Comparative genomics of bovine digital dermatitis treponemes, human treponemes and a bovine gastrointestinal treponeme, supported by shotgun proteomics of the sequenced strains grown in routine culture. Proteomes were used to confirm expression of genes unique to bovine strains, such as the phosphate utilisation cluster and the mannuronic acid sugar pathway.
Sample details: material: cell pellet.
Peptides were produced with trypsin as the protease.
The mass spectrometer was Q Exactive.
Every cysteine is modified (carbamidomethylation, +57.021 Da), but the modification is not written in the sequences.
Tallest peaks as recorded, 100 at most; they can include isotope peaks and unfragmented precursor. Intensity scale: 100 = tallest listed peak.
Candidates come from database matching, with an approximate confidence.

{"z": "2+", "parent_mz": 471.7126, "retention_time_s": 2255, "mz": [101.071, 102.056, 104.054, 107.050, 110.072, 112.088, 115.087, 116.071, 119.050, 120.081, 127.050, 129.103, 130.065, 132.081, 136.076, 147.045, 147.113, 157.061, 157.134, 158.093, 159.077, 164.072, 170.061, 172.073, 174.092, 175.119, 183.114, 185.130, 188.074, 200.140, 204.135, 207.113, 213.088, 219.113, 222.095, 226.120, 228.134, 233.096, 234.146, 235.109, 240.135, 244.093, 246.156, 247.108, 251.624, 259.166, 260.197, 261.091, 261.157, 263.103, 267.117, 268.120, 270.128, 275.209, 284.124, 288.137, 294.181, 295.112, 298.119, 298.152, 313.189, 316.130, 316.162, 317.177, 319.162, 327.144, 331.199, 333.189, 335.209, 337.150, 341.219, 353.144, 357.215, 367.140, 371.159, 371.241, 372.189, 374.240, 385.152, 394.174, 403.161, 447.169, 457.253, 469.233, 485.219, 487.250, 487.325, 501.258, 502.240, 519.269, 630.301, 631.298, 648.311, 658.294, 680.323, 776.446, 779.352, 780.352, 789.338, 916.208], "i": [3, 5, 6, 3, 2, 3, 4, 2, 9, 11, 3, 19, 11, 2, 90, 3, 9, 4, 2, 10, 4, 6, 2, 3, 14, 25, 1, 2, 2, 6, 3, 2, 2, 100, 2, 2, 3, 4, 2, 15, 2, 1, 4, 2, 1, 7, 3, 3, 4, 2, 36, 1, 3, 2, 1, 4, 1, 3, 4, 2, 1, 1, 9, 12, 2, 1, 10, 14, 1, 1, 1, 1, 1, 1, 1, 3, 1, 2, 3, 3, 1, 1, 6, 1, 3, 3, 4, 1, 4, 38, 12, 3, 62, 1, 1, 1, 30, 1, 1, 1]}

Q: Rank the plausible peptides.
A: YMEWSAR [0.99]

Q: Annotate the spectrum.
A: E immonium 102.056, M immonium 104.054, R-NH3 immonium 112.088, Y immonium 136.076, y1-NH3 158.093, internal SA 159.077, y1 175.119, internal ME-CO 233.096, y2 246.156, y4-NH3²⁺ 251.624, internal ME 261.091, a2 267.117, a2 isotope 268.120, internal EW-CO 288.137, b2 295.112, internal EW-H2O 298.119, internal EW 316.130, y3-NH3 316.162, y3 333.189, internal EWS-H2O 385.152, internal EWS 403.161, internal MEW 447.169, y4-H2O 501.258, y4-NH3 502.240, y4 519.269, y5-H2O 630.301, y5 648.311, y6 779.352, y6 isotope 780.352